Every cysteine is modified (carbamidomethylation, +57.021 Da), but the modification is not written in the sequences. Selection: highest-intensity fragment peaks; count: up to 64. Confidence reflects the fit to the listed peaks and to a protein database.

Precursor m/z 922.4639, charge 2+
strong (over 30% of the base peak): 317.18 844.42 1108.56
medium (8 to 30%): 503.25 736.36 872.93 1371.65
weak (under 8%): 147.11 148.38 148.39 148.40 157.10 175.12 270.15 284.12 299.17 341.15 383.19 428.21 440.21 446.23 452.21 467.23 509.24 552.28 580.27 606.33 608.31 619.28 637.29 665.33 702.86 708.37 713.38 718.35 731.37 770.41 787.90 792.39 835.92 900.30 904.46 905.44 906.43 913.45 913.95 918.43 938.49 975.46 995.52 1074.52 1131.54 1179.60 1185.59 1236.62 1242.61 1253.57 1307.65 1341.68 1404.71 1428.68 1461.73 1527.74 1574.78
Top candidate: VGP[Oxidation]P[Oxidation]GPAGAP[Oxidation]GPAGPIGEP[Oxidation]GK (75%)
Measured neutral mass: 1842.913 Da
Peak identities:
ion	m/z
y1	147.11
y3	317.18
y4	446.23
y5	503.25
y7	713.38
y8	770.41
y10	938.49
y11	995.52
y12	1108.56
y13	1179.60
y14	1236.62
y15	1307.65
y16	1404.71
y16++	702.86
y17	1461.73
y17++	731.37
y18	1574.78
y18++	787.90
y19++	844.42
y20++	872.93
b2	157.10
b3	270.15
b4	383.19
b5	440.21
b7	608.31
b8	665.33
b9	736.36
b11	906.43
b13	1074.52
b14	1131.54
b16	1341.68
b18	1527.74
y3-H2O	299.17
y4-H2O	428.21
b9-H2O	718.35
a9	708.37
prec-H2O++	913.45
prec-NH3++	913.95
internal GP[Oxidation]P[Oxidation]	284.12
internal GP[Oxidation]P[Oxidation]G	341.15
internal P[Oxidation]P[Oxidation]GPA	452.21
internal P[Oxidation]GPAGA	467.23
internal P[Oxidation]P[Oxidation]GPAG	509.24

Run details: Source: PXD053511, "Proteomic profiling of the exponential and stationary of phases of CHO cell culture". The sample material stems from Cricetulus griseus. The proteins underwent trypsin digestion. Instrument: Orbitrap Eclipse (fragmentation by HCD).